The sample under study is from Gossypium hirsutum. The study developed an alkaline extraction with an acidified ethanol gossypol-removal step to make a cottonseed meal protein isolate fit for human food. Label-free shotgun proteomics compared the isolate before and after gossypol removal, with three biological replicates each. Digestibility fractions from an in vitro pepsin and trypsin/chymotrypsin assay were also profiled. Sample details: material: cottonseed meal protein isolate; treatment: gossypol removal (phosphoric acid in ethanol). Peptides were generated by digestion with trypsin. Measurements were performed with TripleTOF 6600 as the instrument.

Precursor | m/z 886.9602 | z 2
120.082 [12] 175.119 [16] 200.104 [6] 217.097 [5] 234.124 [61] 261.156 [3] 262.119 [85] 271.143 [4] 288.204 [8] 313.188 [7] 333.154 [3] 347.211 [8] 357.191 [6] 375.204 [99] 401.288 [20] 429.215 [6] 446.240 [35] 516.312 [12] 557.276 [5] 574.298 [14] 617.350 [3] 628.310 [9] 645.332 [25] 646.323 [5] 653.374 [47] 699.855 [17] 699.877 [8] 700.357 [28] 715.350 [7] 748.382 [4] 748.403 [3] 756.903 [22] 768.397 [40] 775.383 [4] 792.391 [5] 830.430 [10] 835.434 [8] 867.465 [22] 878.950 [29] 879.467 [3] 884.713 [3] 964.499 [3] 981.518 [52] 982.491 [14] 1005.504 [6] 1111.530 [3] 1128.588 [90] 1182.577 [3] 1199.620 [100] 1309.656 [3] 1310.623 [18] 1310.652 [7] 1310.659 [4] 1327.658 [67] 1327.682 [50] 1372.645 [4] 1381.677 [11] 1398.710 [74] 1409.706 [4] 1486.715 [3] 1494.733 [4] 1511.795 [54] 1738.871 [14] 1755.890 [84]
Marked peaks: y10+ 1199.620, b3+ 375.204, y9+ 1128.588, b2+ 262.119, y12+ 1398.710, a2+ 234.124, y13+ 1511.795, y8+ 981.518, y11+ 1327.682, y5+ 653.374, y6+ 768.397, b4+ 446.240, y12++ M+1 700.357, b6+ 645.332, y7+ 867.465, y3+ 401.288, y12++ 699.855, y1+ 175.119, b5+ 574.298, F immonium 120.082, y4+ 516.312, y12-NH3+ 1381.677, b6-NH3+ 628.310, y2+ 288.204, a3+ 347.211, y11-NH3+ 1310.652, int. LAQ 313.188, b4-NH3+ 429.215, int. AQ 200.104, b3-H2O+ 357.191, b9+ 1005.504, b5-NH3+ 557.276, b7+ 792.391, b12+ 1372.645, b7-NH3+ 775.383, y11-H2O+ M+1 1310.659, y10-NH3+ 1182.577, int. AFN 333.154, y8-NH3+ 964.499, y11-H2O+ 1309.656
Suggested sequence: NFLAQAFNVDHDIIR
Confidence: 0.99
Formula: C80H121N23O23 | Theoretical neutral mass: 1771.9006 Da | Precursor mass error: +3.0 ppm | Explained intensity: 76% | Cleavages seen: 13 of 14 | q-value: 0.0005 | Measured neutral mass: 1771.906 Da